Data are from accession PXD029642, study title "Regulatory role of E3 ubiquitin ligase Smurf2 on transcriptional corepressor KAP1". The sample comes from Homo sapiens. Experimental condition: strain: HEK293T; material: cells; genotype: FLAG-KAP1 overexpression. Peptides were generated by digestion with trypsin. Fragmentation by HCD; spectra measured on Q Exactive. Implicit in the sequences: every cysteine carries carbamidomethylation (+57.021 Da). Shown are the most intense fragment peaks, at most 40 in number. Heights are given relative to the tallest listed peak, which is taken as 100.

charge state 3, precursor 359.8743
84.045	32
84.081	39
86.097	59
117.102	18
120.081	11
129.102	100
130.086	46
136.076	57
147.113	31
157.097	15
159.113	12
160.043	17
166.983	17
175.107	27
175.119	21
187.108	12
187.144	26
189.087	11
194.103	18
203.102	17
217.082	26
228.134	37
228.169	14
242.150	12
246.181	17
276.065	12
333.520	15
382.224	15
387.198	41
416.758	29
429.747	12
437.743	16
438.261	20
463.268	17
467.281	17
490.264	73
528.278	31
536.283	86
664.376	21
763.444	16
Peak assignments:
* 84.05 = immonium Q-NH3
* 84.08 = immonium K-NH3
* 86.10 = immonium L/I
* 129.10 = y1-H2O+
* 130.09 = y1-NH3+
* 147.11 = y1+
* 175.11 = a2+
* 203.10 = b2+
* 429.75 = y7-NH3++
* 438.26 = y7++
* 463.27 = y4+
Call: TTLQK(carb)MGKK
How sure: speculative
Next best: (carb)-TTLQKMGKK [speculative]
The doubt is over which residue is modified.
Neutral mass: 1076.601 Da